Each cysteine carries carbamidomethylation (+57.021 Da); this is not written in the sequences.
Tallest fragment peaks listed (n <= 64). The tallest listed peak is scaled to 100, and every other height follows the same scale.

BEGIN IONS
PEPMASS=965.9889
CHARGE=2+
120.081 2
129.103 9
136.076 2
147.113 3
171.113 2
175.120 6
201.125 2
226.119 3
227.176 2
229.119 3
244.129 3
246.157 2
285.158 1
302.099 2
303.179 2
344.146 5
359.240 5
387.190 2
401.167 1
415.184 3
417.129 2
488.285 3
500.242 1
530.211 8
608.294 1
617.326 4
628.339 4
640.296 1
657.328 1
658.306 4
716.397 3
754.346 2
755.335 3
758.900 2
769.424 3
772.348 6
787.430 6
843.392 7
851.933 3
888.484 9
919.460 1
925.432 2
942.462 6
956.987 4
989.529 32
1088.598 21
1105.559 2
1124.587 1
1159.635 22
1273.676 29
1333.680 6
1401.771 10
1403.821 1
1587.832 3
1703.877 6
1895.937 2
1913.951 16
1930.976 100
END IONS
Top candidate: LDDADKNAVTTAVEEALR
Chance of being right: 0.99
Modifications: none
Calculated monoisotopic mass: 1929.9643 Da
Error: -0.6 ppm
Bonds covered: 15 of 17
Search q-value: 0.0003
Observed mass: 1929.963 Da
Order not shown by the fragments: L1-D2, A16-L17
Fragment ions:
precursor	1930.976
y9	989.529
y12	1273.676
y11	1159.635
y10	1088.598
y13	1401.771
y8	888.484
b5	530.211
b8	843.392
b9	942.462
y1	175.120
b7	772.348
y7	787.430
b3	344.146
y3	359.240
y5	617.326
y12-H2O^2	628.339
b6	658.306
precursor-H2O^2	956.987
b2	229.119
y15	1587.832
int DK	244.129
y16^2	851.933
y7-H2O	769.424
y6	716.397
y4	488.285
b4	415.184
int DDAD	417.129
a4	387.190
y14^2	758.900
b7-H2O	754.346
int AV	171.113
b9-NH3	925.432
a2	201.125
int DDA	302.099
b6-H2O	640.296
int NAV	285.158
b12^2	608.294

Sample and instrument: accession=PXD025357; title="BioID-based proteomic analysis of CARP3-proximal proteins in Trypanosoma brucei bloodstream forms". The origin of the sample is Trypanosoma brucei. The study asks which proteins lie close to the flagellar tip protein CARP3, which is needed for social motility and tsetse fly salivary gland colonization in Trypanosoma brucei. Digest: trypsin. The instrument used was Q Exactive. Fragment peaks have been charge-reduced to 1+ wherever their charge could be determined.